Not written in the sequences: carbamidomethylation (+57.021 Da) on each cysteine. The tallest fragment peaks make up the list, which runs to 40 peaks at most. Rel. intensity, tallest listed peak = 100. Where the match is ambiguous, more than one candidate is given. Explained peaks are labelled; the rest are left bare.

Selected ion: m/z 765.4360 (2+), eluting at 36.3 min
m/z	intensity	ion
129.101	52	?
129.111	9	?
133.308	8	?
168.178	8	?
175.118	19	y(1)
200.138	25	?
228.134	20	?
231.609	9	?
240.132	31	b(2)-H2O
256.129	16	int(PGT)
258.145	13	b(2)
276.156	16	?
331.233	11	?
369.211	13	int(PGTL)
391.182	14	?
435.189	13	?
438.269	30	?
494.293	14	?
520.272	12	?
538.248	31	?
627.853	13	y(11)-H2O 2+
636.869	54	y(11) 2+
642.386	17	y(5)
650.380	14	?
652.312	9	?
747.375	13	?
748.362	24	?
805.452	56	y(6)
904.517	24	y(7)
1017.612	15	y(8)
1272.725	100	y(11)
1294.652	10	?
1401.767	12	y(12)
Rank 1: KEPGTLVYIEKPR
Certainty: 99%
Chemical formula: C70H116N18O20 | Theoretical neutral mass: 1528.8613 Da | Backbone bonds with an ion: 7 of 12 | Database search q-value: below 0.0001 | Source protein: Sickle tail protein homolog (KIAA1217, Q5T5P2) | Protein positions: 513-525 | Organism: Homo sapiens | Neutral mass: 1528.857 Da | Order not shown by the fragments: P3-T5, I9-P12

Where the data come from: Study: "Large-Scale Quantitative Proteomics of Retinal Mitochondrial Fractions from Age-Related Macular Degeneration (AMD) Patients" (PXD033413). Origin (species): Homo sapiens. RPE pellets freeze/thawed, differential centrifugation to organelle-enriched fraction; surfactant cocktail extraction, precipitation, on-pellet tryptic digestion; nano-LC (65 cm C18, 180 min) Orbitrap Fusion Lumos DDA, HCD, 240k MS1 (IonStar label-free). Sample conditions: material: retinal pigment epithelium, organelle-enriched fraction; clinical group: no AMD (Minnesota Grading System stage 1). Protease: trypsin. Run on Orbitrap Fusion Lumos.